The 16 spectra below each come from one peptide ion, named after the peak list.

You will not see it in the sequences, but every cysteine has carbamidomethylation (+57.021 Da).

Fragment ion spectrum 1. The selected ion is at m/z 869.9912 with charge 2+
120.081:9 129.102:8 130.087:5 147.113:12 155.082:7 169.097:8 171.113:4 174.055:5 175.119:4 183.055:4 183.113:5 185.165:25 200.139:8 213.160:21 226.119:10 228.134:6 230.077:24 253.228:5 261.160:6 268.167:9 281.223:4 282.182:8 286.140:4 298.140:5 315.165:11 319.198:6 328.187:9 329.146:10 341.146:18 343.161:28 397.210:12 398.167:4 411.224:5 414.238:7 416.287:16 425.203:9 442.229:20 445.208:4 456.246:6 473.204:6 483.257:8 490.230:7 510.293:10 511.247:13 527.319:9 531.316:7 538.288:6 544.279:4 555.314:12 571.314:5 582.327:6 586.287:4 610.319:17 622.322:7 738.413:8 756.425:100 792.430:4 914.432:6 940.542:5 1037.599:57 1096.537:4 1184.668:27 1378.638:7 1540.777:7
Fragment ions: 147.113 (y1), 416.287 (y4), 531.316 (y5), 756.425 (y7), 940.542 (y9), 1037.599 (y10), 1184.668 (y11), 213.160 (b2), 328.187 (b3), 442.229 (b4), 555.314 (b5), 129.102 (y1-H2O), 130.087 (y1-NH3), 738.413 (y7-H2O), 510.293 (y10-H2O++), 425.203 (b4-NH3), 538.288 (b5-NH3), 185.165 (a2), 414.238 (a4), 527.319 (a5), 169.097 (PA internal), 171.113 (GL internal), 200.139 (NI-CO internal), 226.119 (PQ internal), 228.134 (NI internal), 230.077 (DN internal), 261.160 (IF internal), 282.182 (PAI internal), 286.140 (DGL internal), 329.146 (VDN internal), 341.146 (PQD internal), 343.161 (DNI internal), 398.167 (PQDG internal), 490.230 (DNIF internal), 610.319 (PQDGLV internal), 622.322 (PAIPQD internal), 120.081 (F immonium)
Best candidate: LVDNIFPAIPQDGLVK
Reliability: 0.99
Other possibilities: none

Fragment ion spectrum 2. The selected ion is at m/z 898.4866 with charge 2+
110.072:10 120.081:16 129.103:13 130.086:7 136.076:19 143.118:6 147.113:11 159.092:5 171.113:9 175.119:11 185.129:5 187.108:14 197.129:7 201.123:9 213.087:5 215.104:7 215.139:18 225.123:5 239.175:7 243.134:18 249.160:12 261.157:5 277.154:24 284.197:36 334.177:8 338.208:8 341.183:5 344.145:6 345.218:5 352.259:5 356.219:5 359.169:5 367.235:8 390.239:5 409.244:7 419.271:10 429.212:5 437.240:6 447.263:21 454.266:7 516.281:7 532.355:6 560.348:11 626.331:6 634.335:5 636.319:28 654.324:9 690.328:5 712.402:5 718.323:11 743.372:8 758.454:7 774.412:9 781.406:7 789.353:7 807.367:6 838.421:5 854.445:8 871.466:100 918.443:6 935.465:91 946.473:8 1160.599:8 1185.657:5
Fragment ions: 147.113 (y1), 838.421 (y7), 935.465 (y8), 171.113 (b2), 284.197 (b3), 447.263 (b4), 560.348 (b5), 129.103 (y1-H2O), 130.086 (y1-NH3), 201.123 (y2-NH3), 774.412 (y7-CH4SO), 871.466 (y8-CH4SO), 918.443 (y8-NH3), 143.118 (a2), 390.239 (IIY internal), 409.244 (TIPP internal), 718.323 (PPYM[+15.9949]NV internal), 136.076 (Y immonium)
Best candidate: GIIYLSTIPPYM[+15.9949]NVAK
Reliability: 0.90
Other possibilities: none

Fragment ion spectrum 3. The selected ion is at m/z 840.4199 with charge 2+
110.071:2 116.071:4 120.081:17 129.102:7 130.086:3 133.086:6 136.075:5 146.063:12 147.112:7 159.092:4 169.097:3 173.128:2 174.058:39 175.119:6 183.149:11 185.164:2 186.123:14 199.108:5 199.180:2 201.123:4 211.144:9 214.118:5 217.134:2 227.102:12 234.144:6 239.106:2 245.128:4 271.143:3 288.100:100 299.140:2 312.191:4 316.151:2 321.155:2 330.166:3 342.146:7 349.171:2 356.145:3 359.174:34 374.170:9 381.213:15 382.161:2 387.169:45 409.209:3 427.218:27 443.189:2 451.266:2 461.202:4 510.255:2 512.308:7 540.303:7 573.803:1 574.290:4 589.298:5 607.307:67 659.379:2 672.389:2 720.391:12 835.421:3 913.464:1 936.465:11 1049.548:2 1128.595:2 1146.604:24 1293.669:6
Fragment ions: 147.112 (y1), 234.144 (y2), 381.213 (y3), 510.255 (y4), 607.307 (y5), 720.391 (y6), 835.421 (y7), 936.465 (y8), 1049.548 (y9), 1146.604 (y10), 573.803 (y10++), 1293.669 (y11), 174.058 (b1), 288.100 (b2), 387.169 (b3), 129.102 (y1-H2O), 130.086 (y1-NH3), 589.298 (y5-H2O), 409.209 (y7-H2O++), 1128.595 (y10-H2O), 146.063 (a1), 359.174 (a3), 183.149 (PI-CO internal), 186.123 (NV-CO internal), 199.108 (PE-CO internal), 211.144 (PI internal), 214.118 (NV internal), 217.134 (FP-CO internal), 227.102 (PE internal), 245.128 (FP internal), 312.191 (PIT internal), 330.166 (ITD internal), 374.170 (PEF internal), 427.218 (PITD internal), 461.202 (PEFS internal), 540.303 (PITDI internal), 120.081 (F immonium)
Best candidate: [+42.0106]-MNVFPITDIPEFSK
Reliability: 0.99
Other possibilities: none

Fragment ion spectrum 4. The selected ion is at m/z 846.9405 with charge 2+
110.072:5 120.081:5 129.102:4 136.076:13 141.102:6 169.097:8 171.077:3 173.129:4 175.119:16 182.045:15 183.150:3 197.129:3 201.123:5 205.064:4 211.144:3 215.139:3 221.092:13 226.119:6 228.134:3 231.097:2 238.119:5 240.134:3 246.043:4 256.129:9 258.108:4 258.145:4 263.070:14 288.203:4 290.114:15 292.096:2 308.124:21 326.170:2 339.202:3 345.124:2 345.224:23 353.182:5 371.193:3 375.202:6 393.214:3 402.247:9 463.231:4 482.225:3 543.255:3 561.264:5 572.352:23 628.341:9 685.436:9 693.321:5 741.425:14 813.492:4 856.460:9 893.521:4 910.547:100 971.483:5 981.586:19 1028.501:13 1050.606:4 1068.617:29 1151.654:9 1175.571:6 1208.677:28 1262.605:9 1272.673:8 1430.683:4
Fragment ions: 175.119 (y1), 288.203 (y2), 402.247 (y3), 572.352 (y5), 685.436 (y6), 813.492 (y7), 910.547 (y8), 981.586 (y9), 1068.617 (y10), 1272.673 (y12), 221.092 (b2), 308.124 (b3), 893.521 (y8-NH3), 1050.606 (y10-H2O), 1151.654 (y11-CH4SO), 1208.677 (y12-CH4SO), 290.114 (b3-H2O), 561.264 (b6-CH4SO), 141.102 (AP-CO internal), 169.097 (AP internal), 173.129 (SI-CO internal), 201.123 (SI internal), 205.064 (GM[+15.9949] internal), 226.119 (PQ internal), 228.134 (IN internal), 238.119 (SAP-H2O internal), 240.134 (GSI-H2O internal), 256.129 (SAP internal), 258.145 (GSI internal), 292.096 (GM[+15.9949]S internal), 339.202 (PQI internal), 136.076 (Y immonium)
Best candidate: YGSIGM[+15.9949]SAPQIGINLR
Reliability: 0.99
Other possibilities: none

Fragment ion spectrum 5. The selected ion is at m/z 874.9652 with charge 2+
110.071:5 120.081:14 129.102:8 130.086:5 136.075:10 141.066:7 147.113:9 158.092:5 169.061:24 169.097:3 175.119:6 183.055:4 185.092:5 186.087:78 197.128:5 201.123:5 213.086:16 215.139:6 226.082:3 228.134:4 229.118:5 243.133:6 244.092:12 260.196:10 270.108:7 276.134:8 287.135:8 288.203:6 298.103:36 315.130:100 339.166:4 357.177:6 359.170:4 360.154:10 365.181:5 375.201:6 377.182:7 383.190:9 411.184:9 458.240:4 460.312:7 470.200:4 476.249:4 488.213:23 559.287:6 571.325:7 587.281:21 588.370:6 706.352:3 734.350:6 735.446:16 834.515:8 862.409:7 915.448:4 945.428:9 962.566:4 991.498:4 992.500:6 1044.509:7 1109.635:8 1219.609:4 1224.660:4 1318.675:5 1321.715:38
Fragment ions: 147.113 (y1), 260.196 (y2), 460.312 (y4), 588.370 (y5), 735.446 (y6), 834.515 (y7), 962.566 (y8), 1109.635 (y9), 1224.660 (y10), 1321.715 (y11), 186.087 (b2), 315.130 (b3), 129.102 (y1-H2O), 130.086 (y1-NH3), 169.061 (b2-NH3), 298.103 (b3-NH3), 411.184 (b4-NH3), 158.092 (a2), 287.135 (a3), 185.092 (PD-CO internal), 201.123 (TV internal), 213.086 (PD internal), 215.139 (EL-CO internal), 226.082 (NE-H2O internal), 228.134 (QV internal), 243.133 (EL internal), 244.092 (NE internal), 276.134 (FQ internal), 339.166 (NEL-H2O internal), 357.177 (NEL internal), 359.170 (FQT-H2O internal), 360.154 (PDF internal), 375.201 (FQV internal), 377.182 (FQT internal), 476.249 (VFQT internal), 488.213 (PDFQ internal), 587.281 (PDFQV internal), 734.350 (PDFQVF internal), 120.081 (F immonium)
Best candidate: ANELPDFQVFQTVIK
Reliability: 0.99
Other possibilities: none

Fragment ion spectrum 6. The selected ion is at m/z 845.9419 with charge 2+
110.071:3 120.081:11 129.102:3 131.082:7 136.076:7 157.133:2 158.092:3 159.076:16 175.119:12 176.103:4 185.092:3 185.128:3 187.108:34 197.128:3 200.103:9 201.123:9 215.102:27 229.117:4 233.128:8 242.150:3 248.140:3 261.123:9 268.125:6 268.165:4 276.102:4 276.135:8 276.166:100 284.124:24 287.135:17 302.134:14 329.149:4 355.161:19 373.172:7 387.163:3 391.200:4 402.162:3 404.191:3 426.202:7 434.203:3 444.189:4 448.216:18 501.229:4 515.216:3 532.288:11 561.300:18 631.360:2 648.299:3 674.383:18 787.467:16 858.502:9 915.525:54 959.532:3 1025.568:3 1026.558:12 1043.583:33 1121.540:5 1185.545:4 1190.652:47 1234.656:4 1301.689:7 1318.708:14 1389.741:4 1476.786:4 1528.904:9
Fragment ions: 175.119 (y1), 276.166 (y2), 448.216 (y4), 561.300 (y5), 674.383 (y6), 787.467 (y7), 858.502 (y8), 915.525 (y9), 1043.583 (y10), 1190.652 (y11), 1318.708 (y12), 1389.741 (y13), 1476.786 (y14), 215.102 (b2), 302.134 (b3), 373.172 (b4), 501.229 (b5), 648.299 (b6), 158.092 (y1-NH3), 1025.568 (y10-H2O), 1026.558 (y10-NH3), 1301.689 (y12-NH3), 284.124 (b3-H2O), 355.161 (b4-H2O), 187.108 (a2), 131.082 (SA-CO internal), 157.133 (AL-CO internal), 159.076 (SA internal), 185.128 (AL internal), 200.103 (AQ internal), 242.150 (GAL internal), 248.140 (QF-CO internal), 276.135 (QF internal), 287.135 (SAQ internal), 404.191 (QFQ internal), 434.203 (SAQF internal), 120.081 (F immonium)
Best candidate: DVSAQFQGALLLGDTR
Reliability: 0.99
Other possibilities: none

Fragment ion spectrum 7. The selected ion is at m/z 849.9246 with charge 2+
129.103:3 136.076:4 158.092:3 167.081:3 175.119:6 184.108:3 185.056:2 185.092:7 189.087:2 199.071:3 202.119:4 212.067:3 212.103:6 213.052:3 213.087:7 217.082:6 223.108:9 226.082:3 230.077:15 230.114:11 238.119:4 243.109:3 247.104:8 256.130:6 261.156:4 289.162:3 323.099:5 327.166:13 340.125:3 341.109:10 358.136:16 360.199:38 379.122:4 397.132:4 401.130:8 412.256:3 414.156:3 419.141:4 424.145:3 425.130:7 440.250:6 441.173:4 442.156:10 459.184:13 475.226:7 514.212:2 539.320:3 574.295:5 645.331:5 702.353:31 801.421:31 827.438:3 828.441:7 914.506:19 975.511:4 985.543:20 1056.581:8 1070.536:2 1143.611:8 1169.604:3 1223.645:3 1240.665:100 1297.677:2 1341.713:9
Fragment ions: 175.119 (y1), 289.162 (y3), 360.199 (y4), 475.226 (y5), 574.295 (y6), 645.331 (y7), 702.353 (y8), 801.421 (y9), 914.506 (y10), 985.543 (y11), 1056.581 (y12), 1143.611 (y13), 1240.665 (y14), 1341.713 (y15), 230.077 (b2), 358.136 (b3), 459.184 (b4), 158.092 (y1-NH3), 1223.645 (y14-NH3), 212.067 (b2-H2O), 213.052 (b2-NH3), 340.125 (b3-H2O), 341.109 (b3-NH3), 441.173 (b4-H2O), 442.156 (b4-NH3), 167.081 (PS-H2O internal), 185.092 (PS internal), 202.119 (QT-CO internal), 212.103 (QT-H2O internal), 230.114 (QT internal), 238.119 (PSA-H2O internal), 243.109 (NQ internal), 256.130 (PSA internal), 327.166 (QTP internal), 440.250 (PSAAI internal), 539.320 (PSAAIV internal)
Best candidate: DNQTPSAAIVGAVDAGGR
Reliability: 0.99
Other possibilities: none

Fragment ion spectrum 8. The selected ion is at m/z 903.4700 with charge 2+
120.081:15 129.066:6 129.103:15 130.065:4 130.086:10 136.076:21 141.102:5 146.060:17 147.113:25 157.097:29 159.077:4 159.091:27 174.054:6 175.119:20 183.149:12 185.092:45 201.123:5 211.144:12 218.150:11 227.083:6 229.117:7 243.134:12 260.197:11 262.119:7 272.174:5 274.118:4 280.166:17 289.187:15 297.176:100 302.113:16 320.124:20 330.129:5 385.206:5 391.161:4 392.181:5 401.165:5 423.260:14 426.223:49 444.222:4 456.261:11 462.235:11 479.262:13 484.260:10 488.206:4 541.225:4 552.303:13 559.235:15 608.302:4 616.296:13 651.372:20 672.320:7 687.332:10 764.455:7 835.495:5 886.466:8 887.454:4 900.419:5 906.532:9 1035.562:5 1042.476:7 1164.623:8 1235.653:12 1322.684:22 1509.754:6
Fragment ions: 147.113 (y1), 260.197 (y2), 423.260 (y3), 552.303 (y4), 651.372 (y5), 764.455 (y6), 835.495 (y7), 906.532 (y8), 1164.623 (y10), 1235.653 (y11), 1322.684 (y12), 185.092 (b2), 484.260 (b4), 900.419 (b8), 1042.476 (b10), 129.103 (y1-H2O), 130.086 (y1-NH3), 280.166 (b3-H2O), 157.097 (a2), 456.261 (a4), 330.129 (AEE internal), 385.206 (EAAI internal), 392.181 (VEY internal), 401.165 (AEEA internal), 136.076 (Y immonium), 159.091 (W immonium)
Best candidate: SPLWSAEEAAIVEYLK
Reliability: 0.99
Other possibilities: none

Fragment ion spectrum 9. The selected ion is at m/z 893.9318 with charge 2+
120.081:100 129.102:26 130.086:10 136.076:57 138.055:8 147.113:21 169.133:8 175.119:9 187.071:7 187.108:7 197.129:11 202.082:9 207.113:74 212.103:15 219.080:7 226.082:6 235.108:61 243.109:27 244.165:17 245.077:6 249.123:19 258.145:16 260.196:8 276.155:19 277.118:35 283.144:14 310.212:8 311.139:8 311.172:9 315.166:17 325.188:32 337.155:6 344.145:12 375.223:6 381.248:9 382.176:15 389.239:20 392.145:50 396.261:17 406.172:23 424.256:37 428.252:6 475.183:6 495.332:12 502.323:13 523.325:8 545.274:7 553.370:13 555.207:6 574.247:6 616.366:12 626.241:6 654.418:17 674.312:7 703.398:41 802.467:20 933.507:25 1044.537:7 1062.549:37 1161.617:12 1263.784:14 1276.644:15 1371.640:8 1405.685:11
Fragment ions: 147.113 (y1), 276.155 (y2), 389.239 (y3), 502.323 (y4), 616.366 (y5), 703.398 (y6), 802.467 (y7), 933.507 (y8), 1062.549 (y9), 1161.617 (y10), 1276.644 (y11), 1405.685 (y12), 235.108 (b2), 382.176 (b3), 626.241 (b5), 129.102 (y1-H2O), 130.086 (y1-NH3), 258.145 (y2-H2O), 1044.537 (y9-H2O), 207.113 (a2), 187.108 (VS internal), 202.082 (SN internal), 245.077 (ED internal), 249.123 (FE-CO internal), 277.118 (FE internal), 283.144 (YF-CO internal), 311.139 (YF internal), 315.166 (SNL internal), 344.145 (EDV internal), 392.145 (FED internal), 428.252 (SNLL internal), 475.183 (DVEM internal), 555.207 (YFED internal), 120.081 (F immonium), 136.076 (Y immonium)
Best candidate: AYFEDVEMVSNLLEK
Reliability: 0.99
Other possibilities: none

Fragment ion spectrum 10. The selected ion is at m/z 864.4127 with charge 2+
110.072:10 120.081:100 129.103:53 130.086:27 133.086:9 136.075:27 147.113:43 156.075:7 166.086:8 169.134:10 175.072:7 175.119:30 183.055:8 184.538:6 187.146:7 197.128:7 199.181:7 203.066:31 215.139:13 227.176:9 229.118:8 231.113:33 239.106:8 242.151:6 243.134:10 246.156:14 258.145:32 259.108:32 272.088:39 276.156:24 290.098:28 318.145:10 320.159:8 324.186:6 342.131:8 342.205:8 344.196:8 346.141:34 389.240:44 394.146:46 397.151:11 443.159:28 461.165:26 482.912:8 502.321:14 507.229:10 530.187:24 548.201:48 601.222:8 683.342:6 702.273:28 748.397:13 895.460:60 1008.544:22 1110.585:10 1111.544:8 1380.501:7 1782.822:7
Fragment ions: 147.113 (y1), 276.156 (y2), 389.240 (y3), 502.321 (y4), 748.397 (y6), 895.460 (y7), 1008.544 (y8), 259.108 (b2), 346.141 (b3), 461.165 (b4), 548.201 (b5), 129.103 (y1-H2O), 130.086 (y1-NH3), 258.145 (y2-H2O), 683.342 (y12-NH3++), 443.159 (b4-H2O), 530.187 (b5-H2O), 601.222 (b6-H2O), 702.273 (b7-H2O), 231.113 (a2), 318.145 (a3), 175.072 (SD-CO internal), 187.146 (TI-CO internal), 197.128 (TI-H2O internal), 199.181 (IL-CO internal), 203.066 (SD internal), 215.139 (TI internal), 227.176 (IL internal), 229.118 (DI internal), 243.134 (LE internal), 272.088 (SDS-H2O internal), 290.098 (SDS internal), 342.205 (DIL internal), 394.146 (FMD internal), 507.229 (IFMD internal), 120.081 (F immonium)
Best candidate: [-17.0265]-QFSDSATIFMDILEK
Reliability: 0.99
Other possibilities: none

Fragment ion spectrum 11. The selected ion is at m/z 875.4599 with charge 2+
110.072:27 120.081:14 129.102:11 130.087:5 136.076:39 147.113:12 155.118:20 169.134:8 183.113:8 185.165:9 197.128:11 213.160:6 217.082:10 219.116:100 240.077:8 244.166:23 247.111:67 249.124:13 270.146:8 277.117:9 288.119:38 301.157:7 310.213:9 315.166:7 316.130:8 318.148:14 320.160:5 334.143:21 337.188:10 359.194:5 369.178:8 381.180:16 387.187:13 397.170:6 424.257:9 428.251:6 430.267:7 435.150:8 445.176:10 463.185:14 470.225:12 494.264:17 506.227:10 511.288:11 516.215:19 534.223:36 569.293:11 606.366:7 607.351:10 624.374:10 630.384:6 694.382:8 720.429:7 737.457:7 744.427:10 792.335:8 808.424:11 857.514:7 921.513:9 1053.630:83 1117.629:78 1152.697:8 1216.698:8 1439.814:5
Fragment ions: 147.113 (y1), 381.180 (y3), 494.264 (y4), 607.351 (y5), 694.382 (y6), 808.424 (y7), 921.513 (y8), 1117.629 (y10), 1216.698 (y11), 247.111 (b2), 334.143 (b3), 463.185 (b4), 534.223 (b5), 129.102 (y1-H2O), 130.087 (y1-NH3), 430.267 (y4-CH4SO), 630.384 (y6-CH4SO), 744.427 (y7-CH4SO), 857.514 (y8-CH4SO), 1053.630 (y10-CH4SO), 1152.697 (y11-CH4SO), 1439.814 (y14-CH4SO), 183.113 (b2-CH4SO), 270.146 (b3-CH4SO), 316.130 (b3-H2O), 445.176 (b4-H2O), 470.225 (b5-CH4SO), 516.215 (b5-H2O), 569.293 (b6-CH4SO), 219.116 (a2), 506.227 (a5), 169.134 (VP-CO internal), 185.165 (VI-CO internal), 197.128 (VP internal), 213.160 (VI internal), 217.082 (SE internal), 288.119 (SEA internal), 310.213 (PVI internal), 315.166 (INS internal), 387.187 (VSEA internal), 424.257 (PVIN internal), 428.251 (INSL internal), 511.288 (PVINS internal), 624.374 (PVINSL internal)
Best candidate: M[+15.9949]VSEAVPVINSLLM[+15.9949]SK
Reliability: 0.99
Other possibilities: none

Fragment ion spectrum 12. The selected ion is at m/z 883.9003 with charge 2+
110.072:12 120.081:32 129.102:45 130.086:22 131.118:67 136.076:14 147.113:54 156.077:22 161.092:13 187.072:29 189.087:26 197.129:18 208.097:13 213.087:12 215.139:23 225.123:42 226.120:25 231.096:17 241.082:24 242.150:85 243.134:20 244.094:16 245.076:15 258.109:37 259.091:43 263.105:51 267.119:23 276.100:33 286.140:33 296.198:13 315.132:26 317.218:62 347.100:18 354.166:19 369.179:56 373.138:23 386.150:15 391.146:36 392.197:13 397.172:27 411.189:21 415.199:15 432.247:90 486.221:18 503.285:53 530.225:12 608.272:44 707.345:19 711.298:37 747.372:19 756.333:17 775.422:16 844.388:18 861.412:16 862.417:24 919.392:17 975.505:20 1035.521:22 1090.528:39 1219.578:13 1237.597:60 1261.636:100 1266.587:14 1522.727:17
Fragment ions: 147.113 (y1), 392.197 (y3), 608.272 (y5), 707.345 (y6), 1266.587 (y11), 259.091 (b2), 129.102 (y1-H2O), 130.086 (y1-NH3), 241.082 (b2-H2O), 354.166 (b3-H2O), 231.096 (a2)
Best candidate: EELESMNNLVSENMK
Reliability: 0.90
Other possibilities: none

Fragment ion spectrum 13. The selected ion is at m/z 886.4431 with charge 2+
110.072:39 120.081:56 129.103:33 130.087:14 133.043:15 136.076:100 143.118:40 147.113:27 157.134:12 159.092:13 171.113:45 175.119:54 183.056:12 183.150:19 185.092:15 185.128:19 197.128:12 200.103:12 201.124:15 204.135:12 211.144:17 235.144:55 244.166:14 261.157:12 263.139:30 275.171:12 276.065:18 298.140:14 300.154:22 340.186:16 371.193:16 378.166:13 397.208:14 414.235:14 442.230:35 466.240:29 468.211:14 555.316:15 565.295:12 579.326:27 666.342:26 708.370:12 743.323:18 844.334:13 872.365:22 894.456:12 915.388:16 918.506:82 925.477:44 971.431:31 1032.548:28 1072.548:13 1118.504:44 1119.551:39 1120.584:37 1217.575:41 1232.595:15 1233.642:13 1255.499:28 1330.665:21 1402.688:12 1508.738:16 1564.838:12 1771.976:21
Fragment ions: 147.113 (y1), 204.135 (y2), 275.171 (y3), 743.323 (y7), 872.365 (y8), 971.431 (y9), 1118.504 (y10), 1217.575 (y11), 1330.665 (y12), 171.113 (b2), 300.154 (b3), 371.193 (b4), 442.230 (b5), 555.316 (b6), 129.103 (y1-H2O), 130.087 (y1-NH3), 143.118 (a2), 414.235 (a5), 110.072 (H immonium), 120.081 (F immonium), 133.043 (C(cam) immonium)
Best candidate: GLEAALVFVENCGHAGK
Reliability: 0.99
Other possibilities: none

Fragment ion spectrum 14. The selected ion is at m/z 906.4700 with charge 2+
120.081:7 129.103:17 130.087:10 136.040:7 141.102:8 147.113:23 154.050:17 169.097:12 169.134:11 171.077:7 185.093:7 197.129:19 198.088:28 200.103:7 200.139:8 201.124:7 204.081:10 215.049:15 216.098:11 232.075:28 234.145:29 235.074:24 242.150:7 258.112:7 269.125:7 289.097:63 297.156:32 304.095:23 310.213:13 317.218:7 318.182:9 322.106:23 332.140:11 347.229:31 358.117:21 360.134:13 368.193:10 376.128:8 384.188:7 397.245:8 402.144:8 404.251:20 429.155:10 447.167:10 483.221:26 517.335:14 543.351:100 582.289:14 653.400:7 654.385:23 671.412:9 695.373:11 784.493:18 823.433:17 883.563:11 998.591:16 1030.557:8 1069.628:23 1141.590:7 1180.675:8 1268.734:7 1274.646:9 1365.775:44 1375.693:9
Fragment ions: 147.113 (y1), 234.145 (y2), 347.229 (y3), 543.351 (y5), 671.412 (y6), 784.493 (y7), 883.563 (y8), 998.591 (y9), 1069.628 (y10), 1268.734 (y12), 1365.775 (y13), 232.075 (b2), 289.097 (b3), 360.134 (b4), 447.167 (b5), 129.103 (y1-H2O), 130.087 (y1-NH3), 653.400 (y6-H2O), 654.385 (y6-NH3), 429.155 (b5-H2O), 204.081 (a2), 332.140 (a4), 141.102 (PA-CO internal), 169.097 (PA internal), 169.134 (PV-CO internal), 185.093 (SP internal), 197.129 (PV internal), 198.088 (GAS-H2O internal), 200.103 (AQ internal), 201.124 (LS internal), 216.098 (GAS internal), 242.150 (LQ internal), 297.156 (PAQ internal), 310.213 (PVL internal), 368.193 (PAQA internal), 376.128 (CGAS internal), 384.188 (SPAQ internal), 397.245 (PVLS internal), 483.221 (PAQAD internal), 582.289 (PAQADV internal)
Best candidate: ACGASPAQADVLQPVLSK
Reliability: 0.99
Other possibilities: none

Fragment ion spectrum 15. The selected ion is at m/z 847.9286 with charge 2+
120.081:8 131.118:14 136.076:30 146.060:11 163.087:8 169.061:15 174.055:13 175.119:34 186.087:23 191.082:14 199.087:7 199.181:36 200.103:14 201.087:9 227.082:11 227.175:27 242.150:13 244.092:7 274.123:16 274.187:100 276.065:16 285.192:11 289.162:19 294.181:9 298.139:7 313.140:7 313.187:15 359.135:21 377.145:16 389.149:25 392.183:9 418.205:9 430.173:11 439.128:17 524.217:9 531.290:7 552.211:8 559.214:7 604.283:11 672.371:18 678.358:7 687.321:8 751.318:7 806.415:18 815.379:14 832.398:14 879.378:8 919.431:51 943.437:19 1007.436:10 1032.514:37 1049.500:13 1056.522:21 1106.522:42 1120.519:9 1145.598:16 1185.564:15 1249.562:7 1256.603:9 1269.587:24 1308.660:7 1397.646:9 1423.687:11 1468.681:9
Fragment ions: 175.119 (y1), 274.187 (y2), 531.290 (y5), 678.358 (y6), 806.415 (y7), 1049.500 (y10), 1106.522 (y11), 1269.587 (y12), 1397.646 (y14), 1468.681 (y15), 227.175 (b2), 199.181 (a2), 186.087 (GGA internal), 200.103 (AGA internal), 242.150 (LAG internal), 244.092 (GAD internal), 313.187 (LAGA internal), 418.205 (QFAA internal), 120.081 (F immonium), 136.076 (Y immonium)
Best candidate: LLAGAYGGADQFAADVR
Reliability: 0.99
Other possibilities: none

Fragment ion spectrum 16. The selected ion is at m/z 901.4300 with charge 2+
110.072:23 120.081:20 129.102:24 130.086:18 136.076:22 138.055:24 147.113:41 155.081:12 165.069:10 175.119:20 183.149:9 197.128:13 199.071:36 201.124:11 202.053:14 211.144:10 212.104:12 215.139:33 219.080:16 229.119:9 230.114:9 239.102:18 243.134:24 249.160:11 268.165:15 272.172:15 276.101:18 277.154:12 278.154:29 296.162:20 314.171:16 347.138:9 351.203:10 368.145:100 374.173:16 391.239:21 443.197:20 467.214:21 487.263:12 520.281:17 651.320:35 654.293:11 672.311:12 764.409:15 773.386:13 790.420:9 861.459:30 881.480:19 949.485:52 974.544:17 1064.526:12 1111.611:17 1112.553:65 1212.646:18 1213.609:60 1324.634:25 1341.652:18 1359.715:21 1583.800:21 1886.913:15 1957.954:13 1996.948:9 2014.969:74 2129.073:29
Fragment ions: 147.113 (y1), 278.154 (y2), 391.239 (y3), 520.281 (y4), 651.320 (y5), 764.409 (y6), 949.485 (y8), 1112.553 (y9), 1213.609 (y10), 1341.652 (y11), 243.134 (b2), 314.171 (b3), 129.102 (y1-H2O), 130.086 (y1-NH3), 1324.634 (y11-NH3), 296.162 (b3-H2O), 443.197 (b4-H2O), 672.311 (b6-H2O), 215.139 (a2), 347.138 (AM[+15.9949]Q internal), 374.173 (LME internal), 136.076 (Y immonium)
Best candidate: ELAM[+15.9949]QTYGQLMELMK
Reliability: 0.99
Other possibilities: none

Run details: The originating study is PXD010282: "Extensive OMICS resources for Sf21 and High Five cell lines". The study covers Spodoptera frugiperda and Trichoplusia ni. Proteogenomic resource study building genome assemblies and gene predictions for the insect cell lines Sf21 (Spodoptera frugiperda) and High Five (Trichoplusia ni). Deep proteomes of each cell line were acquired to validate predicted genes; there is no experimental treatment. The peptides result from digestion with trypsin. Fragments with a clear isotope pattern were recalculated as singly charged ions.